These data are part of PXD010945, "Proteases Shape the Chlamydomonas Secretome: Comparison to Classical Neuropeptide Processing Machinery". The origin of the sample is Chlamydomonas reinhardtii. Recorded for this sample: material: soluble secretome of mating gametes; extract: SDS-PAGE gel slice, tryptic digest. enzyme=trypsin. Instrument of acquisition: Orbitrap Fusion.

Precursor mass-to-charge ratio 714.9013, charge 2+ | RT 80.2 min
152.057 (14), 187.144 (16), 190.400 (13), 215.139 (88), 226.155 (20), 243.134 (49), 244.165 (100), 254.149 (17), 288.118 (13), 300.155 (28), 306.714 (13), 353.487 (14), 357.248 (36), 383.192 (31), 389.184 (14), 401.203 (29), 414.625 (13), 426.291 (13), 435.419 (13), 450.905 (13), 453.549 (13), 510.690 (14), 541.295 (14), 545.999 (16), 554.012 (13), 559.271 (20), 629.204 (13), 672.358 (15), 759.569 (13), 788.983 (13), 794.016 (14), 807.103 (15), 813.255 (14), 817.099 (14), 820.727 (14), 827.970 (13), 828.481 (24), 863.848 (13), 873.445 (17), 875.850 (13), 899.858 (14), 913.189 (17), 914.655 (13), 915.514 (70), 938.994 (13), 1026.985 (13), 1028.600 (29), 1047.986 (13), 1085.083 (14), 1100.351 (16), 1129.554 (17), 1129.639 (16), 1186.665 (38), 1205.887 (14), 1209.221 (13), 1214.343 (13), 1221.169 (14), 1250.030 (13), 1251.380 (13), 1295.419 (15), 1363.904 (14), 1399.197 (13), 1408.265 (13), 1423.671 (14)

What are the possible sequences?
LEGTISEQTLLPK - high

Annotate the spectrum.
244.165 y2 +PK, 357.248 y3 +L, 828.481 y7, 915.514 y8 +S, 1028.600 y9 +I, 1129.639 y10 +T, 1186.665 y11 +G, 243.134 b2 +LE, 300.155 b3 +G, 401.203 b4 +T, 226.155 y2-H2O, 383.192 b4-H2O, 215.139 a2, 288.118 int(EGT)